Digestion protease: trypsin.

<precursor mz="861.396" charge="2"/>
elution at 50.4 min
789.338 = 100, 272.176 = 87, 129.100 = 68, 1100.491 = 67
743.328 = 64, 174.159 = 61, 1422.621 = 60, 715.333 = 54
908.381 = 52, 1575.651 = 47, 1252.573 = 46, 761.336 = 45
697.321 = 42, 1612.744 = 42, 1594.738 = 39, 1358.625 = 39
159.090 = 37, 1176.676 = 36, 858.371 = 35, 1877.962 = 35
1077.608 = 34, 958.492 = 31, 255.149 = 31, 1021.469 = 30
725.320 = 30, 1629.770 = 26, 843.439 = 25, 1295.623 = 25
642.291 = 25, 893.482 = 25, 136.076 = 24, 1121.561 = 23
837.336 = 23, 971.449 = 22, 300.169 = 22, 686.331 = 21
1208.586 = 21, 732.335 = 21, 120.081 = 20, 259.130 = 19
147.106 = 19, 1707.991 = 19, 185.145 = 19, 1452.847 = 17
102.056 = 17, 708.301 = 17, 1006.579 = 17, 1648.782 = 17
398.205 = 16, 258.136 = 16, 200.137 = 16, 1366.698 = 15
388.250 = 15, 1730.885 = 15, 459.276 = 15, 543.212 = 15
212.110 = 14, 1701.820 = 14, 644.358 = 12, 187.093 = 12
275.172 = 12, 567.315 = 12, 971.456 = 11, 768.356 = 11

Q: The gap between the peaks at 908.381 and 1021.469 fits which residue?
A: The peaks are 113.088 apart, matching leucine or isoleucine (L/I) with residue mass 113.084.

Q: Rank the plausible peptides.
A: WLSGEQLAEM[Oxidation]YHEL (99%)

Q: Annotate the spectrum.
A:
| m/z | ion |
|---|---|
| 102.056 | immonium E |
| 136.076 | immonium Y |
| 159.090 | immonium W |
| 272.176 | a2 |
| 300.169 | b2 |
| 398.205 | y3 |
| 708.301 | y5 |
| 768.356 | y13++ |
| 837.336 | y6 |
| 908.381 | y7 |
| 1021.469 | y8 |
| 1358.625 | y12-CH4SO |
| 1422.621 | y12 |